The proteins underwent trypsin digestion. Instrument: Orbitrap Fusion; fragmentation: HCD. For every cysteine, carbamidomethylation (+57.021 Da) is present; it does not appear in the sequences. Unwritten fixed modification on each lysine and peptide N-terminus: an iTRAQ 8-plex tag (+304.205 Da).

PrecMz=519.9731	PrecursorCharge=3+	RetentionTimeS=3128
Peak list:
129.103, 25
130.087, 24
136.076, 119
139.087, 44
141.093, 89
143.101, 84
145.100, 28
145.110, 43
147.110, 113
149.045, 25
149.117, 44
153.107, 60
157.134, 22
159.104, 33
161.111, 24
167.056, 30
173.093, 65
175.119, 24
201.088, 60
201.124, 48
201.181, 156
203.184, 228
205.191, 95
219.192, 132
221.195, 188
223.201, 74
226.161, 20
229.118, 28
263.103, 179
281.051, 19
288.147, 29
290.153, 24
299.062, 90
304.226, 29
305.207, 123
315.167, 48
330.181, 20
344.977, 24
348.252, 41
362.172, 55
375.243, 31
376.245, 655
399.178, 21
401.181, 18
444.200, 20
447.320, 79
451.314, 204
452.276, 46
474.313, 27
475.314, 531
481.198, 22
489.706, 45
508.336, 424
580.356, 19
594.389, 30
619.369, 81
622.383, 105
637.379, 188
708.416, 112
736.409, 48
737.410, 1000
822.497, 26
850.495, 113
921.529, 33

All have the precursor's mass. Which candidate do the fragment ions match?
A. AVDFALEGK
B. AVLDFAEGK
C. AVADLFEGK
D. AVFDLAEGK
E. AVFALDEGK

The peptide is AVFDLAEGK (D). b and y ions that find a matching peak: 8 for A, 9 for B, 7 for C, 11 for D and 8 for E.

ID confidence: 99%
Annotation: 173.093 is int(AE-CO), 201.088 is int(AE), 201.124 is int(DL-CO), 226.161 is y1++, 229.118 is int(DL), 263.103 is int(FD), 348.252 is a1, 362.172 is int(VFD), 376.245 is b1, 447.320 is a2, 451.314 is y1, 475.314 is b2, 508.336 is y2, 594.389 is a3, 619.369 is y3-H2O, 622.383 is b3, 637.379 is y3, 708.416 is y4, 737.410 is b4, 822.497 is a5, 850.495 is b5, 921.529 is b6